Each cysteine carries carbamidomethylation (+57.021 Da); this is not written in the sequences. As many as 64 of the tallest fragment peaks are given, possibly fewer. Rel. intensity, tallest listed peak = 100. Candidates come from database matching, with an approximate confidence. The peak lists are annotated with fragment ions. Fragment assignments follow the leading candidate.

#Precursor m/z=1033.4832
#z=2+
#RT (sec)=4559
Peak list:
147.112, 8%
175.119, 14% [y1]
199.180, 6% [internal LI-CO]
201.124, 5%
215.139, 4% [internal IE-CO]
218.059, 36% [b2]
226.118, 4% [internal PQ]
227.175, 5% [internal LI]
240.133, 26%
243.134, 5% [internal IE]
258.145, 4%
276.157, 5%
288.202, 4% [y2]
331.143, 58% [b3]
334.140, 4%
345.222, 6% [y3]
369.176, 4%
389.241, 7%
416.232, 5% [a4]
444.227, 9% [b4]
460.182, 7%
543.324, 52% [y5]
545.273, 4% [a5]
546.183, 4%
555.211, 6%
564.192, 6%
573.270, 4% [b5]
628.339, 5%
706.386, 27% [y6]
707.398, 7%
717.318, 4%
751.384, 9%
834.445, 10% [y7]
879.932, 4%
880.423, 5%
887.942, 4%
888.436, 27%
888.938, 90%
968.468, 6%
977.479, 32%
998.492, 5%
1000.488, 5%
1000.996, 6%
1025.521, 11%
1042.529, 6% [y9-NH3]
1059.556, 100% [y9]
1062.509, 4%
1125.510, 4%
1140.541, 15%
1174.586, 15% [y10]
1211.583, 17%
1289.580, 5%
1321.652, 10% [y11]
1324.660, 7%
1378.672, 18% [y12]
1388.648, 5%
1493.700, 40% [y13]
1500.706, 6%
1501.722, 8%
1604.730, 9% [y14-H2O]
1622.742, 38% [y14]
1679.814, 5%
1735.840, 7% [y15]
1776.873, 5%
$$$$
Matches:
* GCLIEN[+0.9840]GFDPQQYPTGLR: 0.99
PTMs: deamidation on N6
Elemental formula: C90H136N24O30S
Calculated mass: 2064.9575 Da
Intensity explained: 56%
Protein: Putative odorant binding protein 9 (OBP09, G8B1L4)
Species: Nasonia vitripennis

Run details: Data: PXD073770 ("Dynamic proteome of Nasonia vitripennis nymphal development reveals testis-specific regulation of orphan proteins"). Source species: Nasonia vitripennis. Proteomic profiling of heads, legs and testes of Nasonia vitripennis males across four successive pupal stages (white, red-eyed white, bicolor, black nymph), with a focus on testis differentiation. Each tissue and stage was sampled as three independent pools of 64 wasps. Digest: trypsin. What were the spectra measured on? Q Exactive HF.